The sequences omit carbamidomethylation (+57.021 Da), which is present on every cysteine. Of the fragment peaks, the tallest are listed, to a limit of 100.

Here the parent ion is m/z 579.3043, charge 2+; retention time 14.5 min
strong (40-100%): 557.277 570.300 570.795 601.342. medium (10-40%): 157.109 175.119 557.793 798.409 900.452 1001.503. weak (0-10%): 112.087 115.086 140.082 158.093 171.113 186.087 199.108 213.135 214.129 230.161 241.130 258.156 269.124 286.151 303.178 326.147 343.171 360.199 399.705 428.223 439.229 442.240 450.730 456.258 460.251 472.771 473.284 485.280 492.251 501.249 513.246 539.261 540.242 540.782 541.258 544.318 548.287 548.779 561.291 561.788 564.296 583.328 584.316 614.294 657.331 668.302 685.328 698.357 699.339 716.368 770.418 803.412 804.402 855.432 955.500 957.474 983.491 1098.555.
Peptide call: RTPSDGALGQR, 99%
PTMs: none; Calculated monoisotopic mass: 1156.5949 Da; Error: -0.7 ppm; Intensity explained: 72%; Cleavages seen: 10 of 10; Measured neutral mass: 1156.594 Da
Annotation: 112.087 = immonium R-NH3, 157.109 = y1-H2O, 158.093 = y1-NH3, 171.113 = internal LG, 175.119 = y1, 186.087 = internal GQ, 199.108 = internal TP, 230.161 = a2, 241.130 = b2-NH3, 258.156 = b2, 286.151 = y2-NH3, 303.178 = y2, 343.171 = b7 2+, 360.199 = y3, 399.705 = b8 2+, 428.223 = b9 2+, 442.240 = b4, 450.730 = y9 2+, 456.258 = y4-NH3, 473.284 = y4, 492.251 = b10 2+, 501.249 = y10 2+, 539.261 = b5-H2O, 540.242 = b5-NH3, 541.258 = internal PSDGAL, 544.318 = y5, 570.300 = precursor-H2O 2+, 570.795 = precursor-NH3 2+, 584.316 = y6-NH3, 601.342 = y6, 614.294 = b6, 657.331 = a7, 668.302 = b7-NH3, 685.328 = b7, 698.357 = y7-H2O, 699.339 = y7-NH3, 716.368 = y7, 770.418 = a8, 798.409 = b8, 803.412 = y8, 855.432 = b9, 900.452 = y9, 955.500 = a10, 983.491 = b10, 1001.503 = y10

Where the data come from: The sample: run type: standard. How were the ions fragmented? By HCD. The sample consists of synthetic peptides.